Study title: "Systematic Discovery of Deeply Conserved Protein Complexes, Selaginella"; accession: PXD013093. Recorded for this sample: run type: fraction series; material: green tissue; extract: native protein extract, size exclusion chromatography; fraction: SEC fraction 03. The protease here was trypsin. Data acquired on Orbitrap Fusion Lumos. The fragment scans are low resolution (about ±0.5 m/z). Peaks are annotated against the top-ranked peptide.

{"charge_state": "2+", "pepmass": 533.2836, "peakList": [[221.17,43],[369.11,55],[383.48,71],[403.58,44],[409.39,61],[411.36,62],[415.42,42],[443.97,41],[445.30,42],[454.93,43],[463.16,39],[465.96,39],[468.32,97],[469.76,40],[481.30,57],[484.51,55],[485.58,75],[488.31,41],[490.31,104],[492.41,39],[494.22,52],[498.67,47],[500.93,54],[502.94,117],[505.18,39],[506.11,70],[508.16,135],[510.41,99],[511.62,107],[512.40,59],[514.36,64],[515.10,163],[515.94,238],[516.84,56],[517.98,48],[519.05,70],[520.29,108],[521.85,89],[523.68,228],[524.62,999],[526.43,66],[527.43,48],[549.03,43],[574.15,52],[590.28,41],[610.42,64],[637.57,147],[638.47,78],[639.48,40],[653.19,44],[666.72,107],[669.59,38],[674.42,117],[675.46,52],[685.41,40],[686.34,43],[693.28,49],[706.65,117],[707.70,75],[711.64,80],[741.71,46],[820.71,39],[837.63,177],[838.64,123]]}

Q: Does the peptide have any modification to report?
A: Nope.

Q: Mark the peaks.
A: 409.39: y3 +YAR; 637.57: y5 +EV; 837.63: y7 +SL; 411.36: b4-18; 524.62: precursor-18^2; 638.47: y5+i; 838.64: y7+i

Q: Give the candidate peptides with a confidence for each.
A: IDSLEVYAR
Match probability: 98%
Next best: nothing close

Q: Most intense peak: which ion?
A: The signal at m/z 524.62 corresponds to precursor-18^2, namely the whole peptide after loss of water.